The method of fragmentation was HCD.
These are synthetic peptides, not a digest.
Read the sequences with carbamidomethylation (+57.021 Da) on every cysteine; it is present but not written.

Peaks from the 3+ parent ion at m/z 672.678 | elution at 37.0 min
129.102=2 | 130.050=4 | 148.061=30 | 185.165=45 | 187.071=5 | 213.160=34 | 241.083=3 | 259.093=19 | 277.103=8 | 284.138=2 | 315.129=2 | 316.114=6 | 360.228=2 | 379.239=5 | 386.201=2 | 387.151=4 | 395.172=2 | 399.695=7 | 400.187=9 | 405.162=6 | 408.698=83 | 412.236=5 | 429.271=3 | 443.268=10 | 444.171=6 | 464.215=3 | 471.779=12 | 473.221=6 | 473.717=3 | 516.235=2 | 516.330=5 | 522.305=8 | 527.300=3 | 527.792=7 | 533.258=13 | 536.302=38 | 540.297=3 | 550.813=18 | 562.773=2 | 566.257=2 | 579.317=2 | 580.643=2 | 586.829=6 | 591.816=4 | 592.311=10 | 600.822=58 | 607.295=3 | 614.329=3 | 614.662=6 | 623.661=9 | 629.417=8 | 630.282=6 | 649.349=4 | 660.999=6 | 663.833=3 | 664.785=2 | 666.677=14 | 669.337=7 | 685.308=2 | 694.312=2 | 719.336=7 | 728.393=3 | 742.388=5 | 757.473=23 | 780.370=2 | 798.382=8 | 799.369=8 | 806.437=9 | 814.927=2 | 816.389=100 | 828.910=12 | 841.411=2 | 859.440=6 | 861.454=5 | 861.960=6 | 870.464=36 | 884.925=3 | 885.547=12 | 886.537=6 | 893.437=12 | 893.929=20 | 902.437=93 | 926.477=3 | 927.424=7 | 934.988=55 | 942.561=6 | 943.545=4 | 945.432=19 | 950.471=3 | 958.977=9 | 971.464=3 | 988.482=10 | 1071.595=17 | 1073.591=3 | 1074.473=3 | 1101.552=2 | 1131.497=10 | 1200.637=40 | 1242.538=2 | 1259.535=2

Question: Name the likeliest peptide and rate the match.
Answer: VIFRLQQGEEPWKQEE - very strong

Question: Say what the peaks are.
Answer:
| m/z | ion |
|---|---|
| 130.050 | y1-H2O |
| 148.061 | y1 |
| 185.165 | a2 |
| 187.071 | internal GE |
| 213.160 | b2 |
| 259.093 | y2-H2O |
| 277.103 | y2 |
| 284.138 | internal PW |
| 315.129 | internal QGE |
| 316.114 | internal GEE |
| 360.228 | b3 |
| 379.239 | b6²⁺ |
| 387.151 | y3-H2O |
| 399.695 | y6-H2O²⁺ |
| 400.187 | y6-NH3²⁺ |
| 405.162 | y3 |
| 408.698 | y6²⁺ |
| 412.236 | internal PWK |
| 443.268 | b7²⁺ |
| 444.171 | internal QGEE |
| 464.215 | y7-H2O²⁺ |
| 471.779 | b8²⁺ |
| 473.221 | y7²⁺ |
| 516.235 | y4-NH3 |
| 516.330 | b4 |
| 527.300 | b9-H2O²⁺ |
| 527.792 | b9-NH3²⁺ |
| 533.258 | y4 |
| 536.302 | b9²⁺ |
| 540.297 | internal PWKQ |
| 566.257 | y9²⁺ |
| 591.816 | b10-H2O²⁺ |
| 592.311 | b10-NH3²⁺ |
| 600.822 | b10²⁺ |
| 629.417 | b5 |
| 630.282 | y10²⁺ |
| 649.349 | b11²⁺ |
| 666.677 | prec-H2O³⁺ |
| 669.337 | internal PWKQE |
| 685.308 | y11-H2O²⁺ |
| 694.312 | y11²⁺ |
| 719.336 | y5 |
| 742.388 | b12²⁺ |
| 757.473 | b6 |
| 798.382 | y6-H2O |
| 799.369 | y6-NH3 |
| 806.437 | b13²⁺ |
| 816.389 | y6 |
| 828.910 | y13²⁺ |
| 861.454 | b14-H2O²⁺ |
| 861.960 | b14-NH3²⁺ |
| 870.464 | b14²⁺ |
| 893.437 | y14-H2O²⁺ |
| 893.929 | y14-NH3²⁺ |
| 902.437 | y14²⁺ |
| 926.477 | b15-NH3²⁺ |
| 927.424 | y7-H2O |
| 934.988 | b15²⁺ |
| 942.561 | b8 |
| 945.432 | y7 |
| 950.471 | y15-NH3²⁺ |
| 958.977 | y15²⁺ |
| 1071.595 | b9 |
| 1074.473 | y8 |
| 1131.497 | y9 |
| 1200.637 | b10 |
| 1242.538 | y10-NH3 |

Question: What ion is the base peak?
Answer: m/z 816.389 corresponds to y6, i.e. the last 6 residues (PWKQEE), charge 1+.

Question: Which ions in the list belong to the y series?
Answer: y1, y2, y3, y4, y5, y6, y7, y8, y9, y10, y11, y13, y14 and y15.